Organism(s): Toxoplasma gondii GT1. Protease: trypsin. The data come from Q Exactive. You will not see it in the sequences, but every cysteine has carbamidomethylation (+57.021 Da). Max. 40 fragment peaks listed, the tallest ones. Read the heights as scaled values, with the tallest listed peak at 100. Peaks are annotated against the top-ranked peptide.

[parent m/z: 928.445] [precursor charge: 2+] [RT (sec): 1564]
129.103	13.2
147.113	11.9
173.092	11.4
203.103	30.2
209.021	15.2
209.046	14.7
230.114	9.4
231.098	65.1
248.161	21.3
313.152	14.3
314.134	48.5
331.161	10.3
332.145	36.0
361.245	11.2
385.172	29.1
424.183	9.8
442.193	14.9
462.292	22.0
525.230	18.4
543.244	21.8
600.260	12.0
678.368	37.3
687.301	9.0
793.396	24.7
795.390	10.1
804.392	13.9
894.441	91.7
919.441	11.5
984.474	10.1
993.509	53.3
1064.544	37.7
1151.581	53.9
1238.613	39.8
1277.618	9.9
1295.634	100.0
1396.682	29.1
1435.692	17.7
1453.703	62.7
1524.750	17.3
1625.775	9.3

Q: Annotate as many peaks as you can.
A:
147.113 y(1)
248.161 y(2)
361.245 y(3)
462.292 y(4)
678.368 y(6)
793.396 y(7)
894.441 y(8)
993.509 y(9)
1064.544 y(10)
1151.581 y(11)
1238.613 y(12)
1295.634 y(13)
1396.682 y(14)
1453.703 y(15)
1524.750 y(16)
1625.775 y(17)
231.098 b(2)
332.145 b(3)
129.103 y(1)-H2O
1277.618 y(13)-H2O
1435.692 y(15)-H2O
804.392 y(17)-H2O++
314.134 b(3)-H2O
385.172 b(4)-H2O
442.193 b(5)-H2O
543.244 b(6)-H2O
600.260 b(7)-H2O
687.301 b(8)-H2O
203.103 a(2)
919.441 prec-H2O++
173.092 int. TA
230.114 int. TAG
331.161 int. TAGT

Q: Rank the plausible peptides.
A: TETAGTGSSAVTDSETLTK
Estimated confidence: very high, 99%
Also possible: n/a

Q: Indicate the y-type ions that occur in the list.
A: y1, y2, y3, y4, y6, y7, y8, y9, y10, y11, y12, y13, y14, y15, y16 and y17.

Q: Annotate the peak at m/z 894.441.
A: The signal at m/z 894.441 is annotated y(8): the last 8 residues (TDSETLTK), charge 1+.

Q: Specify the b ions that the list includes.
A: b2 and b3.

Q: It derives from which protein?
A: Putative vacuolar protein sorting-associated protein 26 (TGGT1_263500, S7WDL4), residues 282 to 300.